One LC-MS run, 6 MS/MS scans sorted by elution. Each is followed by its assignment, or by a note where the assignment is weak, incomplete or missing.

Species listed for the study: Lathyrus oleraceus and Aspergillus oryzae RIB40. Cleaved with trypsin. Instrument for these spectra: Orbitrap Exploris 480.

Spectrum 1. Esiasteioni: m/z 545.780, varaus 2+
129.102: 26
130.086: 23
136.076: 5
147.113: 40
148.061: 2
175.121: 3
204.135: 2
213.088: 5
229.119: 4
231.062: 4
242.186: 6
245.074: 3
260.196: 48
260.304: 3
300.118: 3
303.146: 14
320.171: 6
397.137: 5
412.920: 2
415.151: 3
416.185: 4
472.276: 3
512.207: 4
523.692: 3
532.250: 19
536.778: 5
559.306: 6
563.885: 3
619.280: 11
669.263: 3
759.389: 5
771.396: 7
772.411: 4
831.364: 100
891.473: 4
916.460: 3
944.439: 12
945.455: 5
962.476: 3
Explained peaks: 129.102 [y1-H2O] | 130.086 [y1-NH3] | 136.076 [imm Y] | 147.113 [y1] | 213.088 [internal-PD] | 229.119 [internal-DL] | 242.186 [y2-H2O] | 260.196 [y2] | 300.118 [internal-PDS] | 303.146 [b2-NH3] | 320.171 [b2] | 416.185 [b7²⁺] | 472.276 [y4] | 532.250 [b4] | 536.778 [parent-H2O²⁺] | 559.306 [y5] | 619.280 [b5] | 771.396 [y7] | 831.364 [b7] | 944.439 [b8]
Assignment: YRPDSPDLK
Chance of being right: 0.99
Competing matches: none in contention
Mods: none
Chemical formula: C48H75N13O16
Theoretical neutral mass: 1089.5455 Da
Matched intensity: 85%
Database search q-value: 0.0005
Protein: Extracellular metalloproteinase NpI (NpI, Q2U1G7)

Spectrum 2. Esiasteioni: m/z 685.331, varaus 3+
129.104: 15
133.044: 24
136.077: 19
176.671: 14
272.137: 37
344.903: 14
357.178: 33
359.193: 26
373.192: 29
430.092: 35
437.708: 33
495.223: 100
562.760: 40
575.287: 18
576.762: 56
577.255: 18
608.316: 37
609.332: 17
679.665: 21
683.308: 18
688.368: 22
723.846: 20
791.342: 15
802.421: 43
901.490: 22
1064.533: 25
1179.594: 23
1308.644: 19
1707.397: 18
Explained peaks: 136.077 [imm Y] | 272.137 [b2] | 373.192 [b7²⁺] | 437.708 [b8²⁺] | 495.223 [b9²⁺] | 575.287 [y5] | 576.762 [b10²⁺] | 608.316 [b6] | 683.308 [b12²⁺] | 688.368 [y6] | 802.421 [y7] | 901.490 [y8] | 1064.533 [y9] | 1179.594 [y10]
Assignment: RDPAPAHEDYVNLNTGQR at M+1
Chance of being right: 0.99
Competing matches: none in contention
Mods: none
Chemical formula: C86H133N29O30
Theoretical neutral mass: 2051.9773 Da
Matched intensity: 59%
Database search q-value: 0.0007
Protein: Beta-cyclopiazonate dehydrogenase (cpaO, Q2UG11)

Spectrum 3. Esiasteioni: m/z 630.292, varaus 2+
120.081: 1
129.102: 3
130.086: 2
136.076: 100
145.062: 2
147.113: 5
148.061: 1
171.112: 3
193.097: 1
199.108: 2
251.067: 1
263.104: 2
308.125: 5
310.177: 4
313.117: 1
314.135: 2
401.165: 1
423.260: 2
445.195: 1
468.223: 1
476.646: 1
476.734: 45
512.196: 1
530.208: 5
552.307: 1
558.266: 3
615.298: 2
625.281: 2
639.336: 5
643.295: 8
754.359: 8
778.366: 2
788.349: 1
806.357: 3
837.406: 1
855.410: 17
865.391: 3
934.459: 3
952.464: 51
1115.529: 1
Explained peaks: 129.102 [y1-H2O] | 130.086 [y1-NH3] | 136.076 [imm Y] | 145.062 [b2] | 147.113 [y1] | 171.112 [internal-PT-CO] | 199.108 [internal-PT] | 308.125 [b3] | 310.177 [y2] | 314.135 [internal-PTD] | 401.165 [internal-PTDS] | 423.260 [y3] | 445.195 [internal-DSEL] | 468.223 [y8-NH3²⁺] | 476.734 [y8²⁺] | 530.208 [internal-PTDSE] | 552.307 [y4] | 558.266 [y9²⁺] | 639.336 [y5] | 643.295 [internal-PTDSEL] | 754.359 [y6] | 837.406 [y7-H2O] | 855.410 [y7] | 934.459 [y8-H2O] | 952.464 [y8] | 1115.529 [y9]
Assignment: SGYPTDSELYK
Chance of being right: 0.99
Competing matches: none in contention
Mods: none
Chemical formula: C56H82N12O21
Theoretical neutral mass: 1258.5717 Da
Matched intensity: 92%
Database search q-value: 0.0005

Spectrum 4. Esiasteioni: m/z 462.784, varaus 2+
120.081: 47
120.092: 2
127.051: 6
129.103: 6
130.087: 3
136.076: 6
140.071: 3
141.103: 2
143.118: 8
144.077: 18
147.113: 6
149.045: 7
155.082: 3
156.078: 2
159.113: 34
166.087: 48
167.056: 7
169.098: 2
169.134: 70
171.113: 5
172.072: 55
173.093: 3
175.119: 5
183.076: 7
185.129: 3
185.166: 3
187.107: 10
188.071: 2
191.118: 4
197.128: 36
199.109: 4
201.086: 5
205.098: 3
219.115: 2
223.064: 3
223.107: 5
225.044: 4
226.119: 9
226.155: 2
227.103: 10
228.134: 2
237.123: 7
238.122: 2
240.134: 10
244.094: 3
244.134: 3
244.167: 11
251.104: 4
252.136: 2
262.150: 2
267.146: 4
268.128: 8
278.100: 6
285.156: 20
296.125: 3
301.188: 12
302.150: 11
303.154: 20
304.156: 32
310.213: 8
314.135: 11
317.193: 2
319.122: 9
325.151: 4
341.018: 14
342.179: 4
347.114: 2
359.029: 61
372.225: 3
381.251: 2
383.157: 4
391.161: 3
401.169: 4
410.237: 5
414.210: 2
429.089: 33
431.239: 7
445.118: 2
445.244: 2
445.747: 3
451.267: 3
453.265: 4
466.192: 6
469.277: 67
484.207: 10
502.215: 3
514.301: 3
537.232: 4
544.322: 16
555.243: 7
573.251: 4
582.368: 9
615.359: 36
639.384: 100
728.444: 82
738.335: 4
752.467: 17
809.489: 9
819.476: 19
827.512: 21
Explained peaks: 169.134 [a2] | 175.119 [y1] | 197.128 [b2] | 310.213 [b3] | 317.193 [y3] | 381.251 [b4] | 414.210 [y4-NH3] | 431.239 [y4] | 544.322 [y5] | 615.359 [y6] | 728.444 [y7] | 827.512 [y8]
Assignment: PVLAINAAR
Chance of being right: 0.99
Competing matches: none in contention
Mods: none
Chemical formula: C41H73N13O11
Theoretical neutral mass: 923.5553 Da
Matched intensity: 23%
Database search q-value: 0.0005
Protein: DNA, SC005 (AO090005000251, Q2USX5)

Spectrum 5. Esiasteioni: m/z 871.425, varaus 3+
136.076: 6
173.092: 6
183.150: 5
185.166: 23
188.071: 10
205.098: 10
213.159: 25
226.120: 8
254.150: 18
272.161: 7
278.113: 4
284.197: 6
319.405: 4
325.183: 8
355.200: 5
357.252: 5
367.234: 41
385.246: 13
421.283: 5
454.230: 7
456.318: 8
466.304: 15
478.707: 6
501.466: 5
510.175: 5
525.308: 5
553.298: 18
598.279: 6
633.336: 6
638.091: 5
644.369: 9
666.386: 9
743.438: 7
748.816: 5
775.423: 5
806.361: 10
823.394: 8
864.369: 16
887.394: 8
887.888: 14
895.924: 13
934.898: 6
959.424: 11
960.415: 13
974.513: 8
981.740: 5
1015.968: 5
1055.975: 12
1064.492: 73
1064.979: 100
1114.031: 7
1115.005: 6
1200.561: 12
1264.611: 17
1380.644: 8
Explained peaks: 136.076 [imm Y] | 173.092 [internal-AT] | 185.166 [a2] | 213.159 [b2] | 254.150 [internal-VAT-H2O] | 272.161 [internal-VAT] | 284.197 [b3] | 355.200 [internal-PIGS] | 357.252 [a4] | 367.234 [b4-H2O] | 385.246 [b4] | 466.304 [b5-H2O] | 633.336 [y6] | 775.423 [y8] | 887.394 [y16²⁺] | 887.888 [y16²⁺ isotope] | 959.424 [y18²⁺] | 1015.968 [y19²⁺] | 1055.975 [y20-NH3²⁺] | 1064.492 [y20²⁺] | 1114.031 [y21²⁺] | 1264.611 [y12]
Assignment: LVATVPIGSPC[+57.0215]HDPNYDAAAC[+57.0215]AALK at M+1
Chance of being right: 0.90
Competing matches: none in contention
Mods: carbamidomethylation on C11 and carbamidomethylation on C21
Chemical formula: C113H179N31O36S2
Theoretical neutral mass: 2610.2570 Da
Matched intensity: 48%
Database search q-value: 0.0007
Protein: DNA, SC020 (AO090020000650, Q2U3R5)

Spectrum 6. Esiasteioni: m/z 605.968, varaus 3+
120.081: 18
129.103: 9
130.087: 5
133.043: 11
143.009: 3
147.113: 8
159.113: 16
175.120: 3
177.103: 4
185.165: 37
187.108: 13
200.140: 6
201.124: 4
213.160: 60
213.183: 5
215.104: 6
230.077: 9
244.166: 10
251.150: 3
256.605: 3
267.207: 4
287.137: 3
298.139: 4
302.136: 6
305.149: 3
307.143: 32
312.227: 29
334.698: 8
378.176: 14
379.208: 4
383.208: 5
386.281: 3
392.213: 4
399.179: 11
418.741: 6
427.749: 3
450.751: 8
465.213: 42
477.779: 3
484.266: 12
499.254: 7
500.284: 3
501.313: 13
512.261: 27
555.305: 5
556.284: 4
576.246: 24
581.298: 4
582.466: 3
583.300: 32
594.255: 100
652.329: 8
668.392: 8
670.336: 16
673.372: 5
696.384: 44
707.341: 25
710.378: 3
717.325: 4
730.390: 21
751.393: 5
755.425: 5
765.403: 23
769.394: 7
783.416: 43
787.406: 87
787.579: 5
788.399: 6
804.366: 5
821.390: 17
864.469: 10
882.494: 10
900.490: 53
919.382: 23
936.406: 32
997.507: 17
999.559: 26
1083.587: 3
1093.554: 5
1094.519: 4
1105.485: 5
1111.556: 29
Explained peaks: 120.081 [imm F] | 129.103 [y1-H2O] | 130.087 [y1-NH3] | 147.113 [y1] | 187.108 [y3²⁺] | 244.166 [y2] | 379.208 [b3] | 555.305 [a5] | 583.300 [b5] | 668.392 [a6] | 696.384 [b6] | 710.378 [y6]
Assignment: QLHFGIFDM[+15.9949]TVHEPK at M+1
Chance of being right: 0.30
Competing matches: none of these [0.70]